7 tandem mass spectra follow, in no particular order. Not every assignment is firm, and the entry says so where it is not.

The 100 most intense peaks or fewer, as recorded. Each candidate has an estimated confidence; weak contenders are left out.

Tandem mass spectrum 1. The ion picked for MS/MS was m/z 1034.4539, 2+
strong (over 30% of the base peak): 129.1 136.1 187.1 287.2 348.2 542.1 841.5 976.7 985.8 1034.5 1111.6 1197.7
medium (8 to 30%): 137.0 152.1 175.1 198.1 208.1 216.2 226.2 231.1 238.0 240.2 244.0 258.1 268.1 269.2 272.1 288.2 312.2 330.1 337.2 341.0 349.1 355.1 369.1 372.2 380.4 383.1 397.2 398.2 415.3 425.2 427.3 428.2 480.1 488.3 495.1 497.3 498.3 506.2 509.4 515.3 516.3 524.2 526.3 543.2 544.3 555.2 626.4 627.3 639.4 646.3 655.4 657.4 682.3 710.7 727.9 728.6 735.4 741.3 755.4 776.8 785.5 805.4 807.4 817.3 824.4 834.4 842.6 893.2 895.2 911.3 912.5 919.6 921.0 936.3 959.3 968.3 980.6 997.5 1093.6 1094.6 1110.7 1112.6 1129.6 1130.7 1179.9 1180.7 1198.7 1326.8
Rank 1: EGVDDQESLRPSNQQAS[Phospho]K
Confidence: 0.75
Alternatives: EGVDDQESLRPS[Phospho]NQQASK (0.20)
From protein: Secretogranin-1 (Chgb, P16014)
Identified fragments (top candidate): {"129.1": "y1-18", "187.1": "b2", "216.2": "y2-98", "258.1": "a3", "268.1": "b3-18", "287.2": "y3-98", "383.1": "b4-18", "415.3": "y4-98", "488.3": "a5", "498.3": "b5-18", "516.3": "b5", "626.4": "b6-18", "627.3": "b6-17", "657.4": "y6-98", "755.4": "y6 or b7-18", "824.4": "y7-18", "841.5": "y8-98", "985.8": "precursor-98(2+)", "997.5": "y9-98", "1110.7": "y10-98", "1111.6": "b10-18", "1129.6": "b10", "1130.7": "b10 iso1", "1197.7": "y11-98", "1198.7": "y11-98 iso1", "1326.8": "y12-98"}

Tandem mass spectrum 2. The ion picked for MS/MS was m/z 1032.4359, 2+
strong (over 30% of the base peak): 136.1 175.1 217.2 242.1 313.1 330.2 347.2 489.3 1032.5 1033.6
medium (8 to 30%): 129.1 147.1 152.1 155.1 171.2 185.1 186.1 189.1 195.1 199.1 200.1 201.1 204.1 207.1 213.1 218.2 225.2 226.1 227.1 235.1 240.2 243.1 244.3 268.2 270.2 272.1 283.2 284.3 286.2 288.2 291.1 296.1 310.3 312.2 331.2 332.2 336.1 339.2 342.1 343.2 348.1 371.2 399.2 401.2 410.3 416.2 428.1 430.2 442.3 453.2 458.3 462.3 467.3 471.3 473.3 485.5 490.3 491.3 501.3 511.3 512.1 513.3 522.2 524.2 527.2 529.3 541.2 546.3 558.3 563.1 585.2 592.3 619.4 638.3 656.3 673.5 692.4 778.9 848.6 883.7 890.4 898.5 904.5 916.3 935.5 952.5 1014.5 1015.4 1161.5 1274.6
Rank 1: SELQAYIEQCQDS[Phospho]PTSGK
Confidence: 0.98
From protein: Mucolipin-1 (Mcoln1, Q99J21)
Identified fragments: {"136.1": "imm Y", "147.1": "y1", "189.1": "a2", "199.1": "b2-18", "204.1": "y2", "217.2": "b2", "291.1": "y3", "312.2": "b3-18", "330.2": "b3", "458.3": "b4", "471.3": "y5-18", "489.3": "y5", "490.3": "y5 iso1", "501.3": "a5", "511.3": "b5-18", "529.3": "b5", "558.3": "y6-98", "656.3": "y6", "692.4": "b6", "904.5": "y9-98", "1161.5": "y11-98", "1274.6": "y12-98"}

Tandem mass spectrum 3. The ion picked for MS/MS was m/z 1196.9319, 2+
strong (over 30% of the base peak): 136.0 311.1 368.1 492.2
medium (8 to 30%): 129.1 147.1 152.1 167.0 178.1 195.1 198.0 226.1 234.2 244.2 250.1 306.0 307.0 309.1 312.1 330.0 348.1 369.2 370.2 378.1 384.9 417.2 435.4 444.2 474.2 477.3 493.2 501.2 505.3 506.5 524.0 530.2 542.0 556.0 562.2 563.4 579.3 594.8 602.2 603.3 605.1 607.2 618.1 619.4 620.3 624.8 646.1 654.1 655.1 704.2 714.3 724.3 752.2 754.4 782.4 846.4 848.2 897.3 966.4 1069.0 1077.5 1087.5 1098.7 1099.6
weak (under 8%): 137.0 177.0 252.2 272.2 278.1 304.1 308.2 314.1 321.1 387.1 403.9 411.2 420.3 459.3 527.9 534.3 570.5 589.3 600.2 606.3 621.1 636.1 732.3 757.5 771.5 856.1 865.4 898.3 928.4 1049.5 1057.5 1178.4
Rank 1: no confident match

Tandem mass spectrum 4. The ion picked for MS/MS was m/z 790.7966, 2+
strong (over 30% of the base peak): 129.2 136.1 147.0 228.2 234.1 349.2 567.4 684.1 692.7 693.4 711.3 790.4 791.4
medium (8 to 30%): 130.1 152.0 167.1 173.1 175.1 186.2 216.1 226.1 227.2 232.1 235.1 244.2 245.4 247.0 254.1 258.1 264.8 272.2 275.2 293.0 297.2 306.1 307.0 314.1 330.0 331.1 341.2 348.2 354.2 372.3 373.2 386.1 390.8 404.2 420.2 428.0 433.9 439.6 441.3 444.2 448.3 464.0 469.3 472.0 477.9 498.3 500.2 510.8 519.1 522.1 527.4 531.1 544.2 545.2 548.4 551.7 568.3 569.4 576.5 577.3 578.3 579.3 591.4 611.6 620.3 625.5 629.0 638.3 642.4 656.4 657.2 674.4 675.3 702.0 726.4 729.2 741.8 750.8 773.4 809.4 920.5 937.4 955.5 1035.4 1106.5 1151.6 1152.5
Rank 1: RAS[Phospho]TEDS[Phospho]PEVDSK
Confidence: 0.65
Alternatives: RAST[Phospho]EDS[Phospho]PEVDSK (0.30)
From protein: Transient receptor potential cation channel subfamily M member 7 (Trpm7, Q923J1)
Identified fragments (top candidate): {"129.2": "a1", "147.0": "y1", "216.1": "y2-18", "228.2": "b2", "234.1": "y2", "297.2": "b3-98", "349.2": "y3", "448.3": "y4", "567.4": "b9(2+) or b10-98(2+)", "577.3": "y5", "674.4": "y6", "741.8": "precursor-98(2+)", "1035.4": "b9-98"}

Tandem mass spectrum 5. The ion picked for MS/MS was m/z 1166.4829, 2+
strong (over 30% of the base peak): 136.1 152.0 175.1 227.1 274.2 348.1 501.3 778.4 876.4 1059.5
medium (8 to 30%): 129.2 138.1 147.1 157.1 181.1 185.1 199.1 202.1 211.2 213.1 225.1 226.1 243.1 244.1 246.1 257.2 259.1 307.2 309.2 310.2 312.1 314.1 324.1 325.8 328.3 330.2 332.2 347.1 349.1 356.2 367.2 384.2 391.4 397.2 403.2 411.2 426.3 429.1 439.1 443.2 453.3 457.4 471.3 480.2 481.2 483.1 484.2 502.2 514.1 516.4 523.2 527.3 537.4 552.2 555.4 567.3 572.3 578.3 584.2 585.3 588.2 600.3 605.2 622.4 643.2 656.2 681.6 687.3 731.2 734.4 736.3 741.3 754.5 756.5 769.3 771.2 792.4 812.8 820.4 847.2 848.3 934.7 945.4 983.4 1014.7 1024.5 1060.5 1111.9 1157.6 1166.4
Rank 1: ALEAGGSTSAMTPDS[Phospho]PPT[Phospho]PTQR
Confidence: 0.90
Alternatives: ALEAGGSTSAMT[Phospho]PDSPPT[Phospho]PTQR (0.05)
From protein: Interferon gamma receptor 1 (Ifngr1, P15261)
Identified fragments (top candidate): {"157.1": "a2", "175.1": "y1", "185.1": "b2", "314.1": "b3", "367.2": "b4-18", "471.3": "a6", "501.3": "y4", "502.2": "y4 iso1", "584.2": "y5-98", "687.3": "b8", "778.4": "y7-98", "876.4": "y7", "945.4": "y8-98", "1157.6": "precursor-18(2+)"}

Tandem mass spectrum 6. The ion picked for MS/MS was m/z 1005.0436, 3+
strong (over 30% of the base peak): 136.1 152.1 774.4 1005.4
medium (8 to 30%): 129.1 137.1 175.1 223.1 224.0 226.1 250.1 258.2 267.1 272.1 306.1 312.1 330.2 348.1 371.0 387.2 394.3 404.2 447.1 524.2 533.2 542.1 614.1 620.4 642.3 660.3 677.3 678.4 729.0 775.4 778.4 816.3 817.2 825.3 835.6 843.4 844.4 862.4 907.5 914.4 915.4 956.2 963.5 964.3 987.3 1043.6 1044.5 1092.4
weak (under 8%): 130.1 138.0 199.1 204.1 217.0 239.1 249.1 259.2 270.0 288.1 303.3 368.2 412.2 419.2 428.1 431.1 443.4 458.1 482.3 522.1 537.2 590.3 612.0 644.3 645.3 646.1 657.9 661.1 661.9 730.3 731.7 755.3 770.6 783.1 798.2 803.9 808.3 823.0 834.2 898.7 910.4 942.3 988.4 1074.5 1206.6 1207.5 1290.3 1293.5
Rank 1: HEYDDSSEEQSAEDSYEAS[Phospho]PGSETQR
Confidence: 0.95
From protein: RNA-binding protein 10 (Rbm10, Q99KG3)
Identified fragments: {"136.1": "imm Y", "152.1": "y2(2+)", "175.1": "y1", "239.1": "a2", "249.1": "b2-18", "267.1": "b2", "303.3": "y2", "387.2": "y3-17", "404.2": "y3", "412.2": "b3-18", "482.3": "b8(2+)", "533.2": "y4", "620.4": "y5", "642.3": "b5-18", "660.3": "b5", "661.1": "b5 iso1", "677.3": "y6", "678.4": "y6 iso1", "774.4": "y7", "775.4": "y7 iso1", "816.3": "b7-18", "834.2": "b7", "843.4": "y8-98", "914.4": "y9-98", "915.4": "y9-98 iso1", "963.5": "b8", "964.3": "b8 iso1", "1043.6": "y10-98", "1044.5": "y10-98 iso1", "1074.5": "b9-18", "1092.4": "b9", "1206.6": "y11-98", "1293.5": "y12-98"}

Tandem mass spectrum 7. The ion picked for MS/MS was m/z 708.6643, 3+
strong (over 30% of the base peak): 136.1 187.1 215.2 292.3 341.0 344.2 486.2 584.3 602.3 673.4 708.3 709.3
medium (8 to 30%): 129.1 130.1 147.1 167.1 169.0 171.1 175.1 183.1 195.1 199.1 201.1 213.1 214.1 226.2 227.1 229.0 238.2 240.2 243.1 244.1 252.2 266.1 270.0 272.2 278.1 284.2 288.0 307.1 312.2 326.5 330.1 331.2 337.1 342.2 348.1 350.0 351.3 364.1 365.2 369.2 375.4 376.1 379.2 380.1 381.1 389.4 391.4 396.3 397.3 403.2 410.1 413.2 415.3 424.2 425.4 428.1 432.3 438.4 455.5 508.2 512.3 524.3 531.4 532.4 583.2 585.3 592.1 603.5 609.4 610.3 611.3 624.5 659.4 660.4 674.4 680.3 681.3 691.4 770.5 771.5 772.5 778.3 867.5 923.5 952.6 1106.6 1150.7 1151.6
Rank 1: none found

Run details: The sample analysed here came from Mus musculus. Which instrument? Orbitrap Fusion Lumos. Fragment masses are of low resolution, good to about 0.5 m/z.